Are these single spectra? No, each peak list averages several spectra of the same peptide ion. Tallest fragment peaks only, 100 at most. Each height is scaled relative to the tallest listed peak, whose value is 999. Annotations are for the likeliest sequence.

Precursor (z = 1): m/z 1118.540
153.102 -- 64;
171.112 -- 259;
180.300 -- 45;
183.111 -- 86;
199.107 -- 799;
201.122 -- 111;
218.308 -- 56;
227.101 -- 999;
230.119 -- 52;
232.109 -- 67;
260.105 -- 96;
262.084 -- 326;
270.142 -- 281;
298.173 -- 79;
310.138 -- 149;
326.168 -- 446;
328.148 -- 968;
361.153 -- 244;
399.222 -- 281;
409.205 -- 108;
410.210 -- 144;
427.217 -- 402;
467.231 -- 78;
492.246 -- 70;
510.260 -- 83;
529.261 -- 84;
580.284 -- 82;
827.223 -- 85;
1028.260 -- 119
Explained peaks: 199.107: b(2), 328.148: b(3), 427.217: b(4), 510.260: b(5)-H2O, 171.112: a(2), 399.222: a(4), 326.168: internal PEV, 361.153: internal VTC[+57.0215]
Best candidate: TPEVTC[+57.0215]VVVD
Conf.: 0.90
Other contenders: none close
Modifications: carbamidomethylation on C6 | Formula: C47H79N11O18S | Matched intensity: 52%

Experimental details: Tandem mass spectra were obtained by HCD.